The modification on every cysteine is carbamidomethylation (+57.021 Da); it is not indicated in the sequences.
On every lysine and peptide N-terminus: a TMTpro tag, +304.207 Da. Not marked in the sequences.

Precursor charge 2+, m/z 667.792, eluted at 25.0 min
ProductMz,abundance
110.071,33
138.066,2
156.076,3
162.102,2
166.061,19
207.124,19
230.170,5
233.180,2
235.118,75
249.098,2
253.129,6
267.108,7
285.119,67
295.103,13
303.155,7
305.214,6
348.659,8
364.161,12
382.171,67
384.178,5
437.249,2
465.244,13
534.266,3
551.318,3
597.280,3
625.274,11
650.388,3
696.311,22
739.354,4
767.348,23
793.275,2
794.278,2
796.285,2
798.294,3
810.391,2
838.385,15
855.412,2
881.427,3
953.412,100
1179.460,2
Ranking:
1. CCAAADPHE	99%
PTMs: only the fixed ones | Molecular formula: C47[13C]7H84N14[15N]2O19S2 | Theoretical neutral mass: 1333.5716 Da | Intensity explained: 83% | Cleavages seen: 7 of 8 | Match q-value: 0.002 | Organism: Homo sapiens | Precursor neutral mass: 1333.569 Da | Cleavage: one end was not made by the enzyme
Peak annotations:
953.412 → b6
235.118 → internal PH
382.171 → y3
285.119 → y2
110.071 → immonium H
767.348 → b4
696.311 → b3
207.124 → internal PH-CO
838.385 → b5
465.244 → b1
364.161 → y3-H2O
625.274 → b2
267.108 → y2-H2O
305.214 → whole tag
739.354 → a4
597.280 → a2
437.249 → a1
810.391 → a5

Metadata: The sample is from Homo sapiens. Proteolysis was carried out with trypsin. Run on Orbitrap Exploris 480, fragmented with HCD.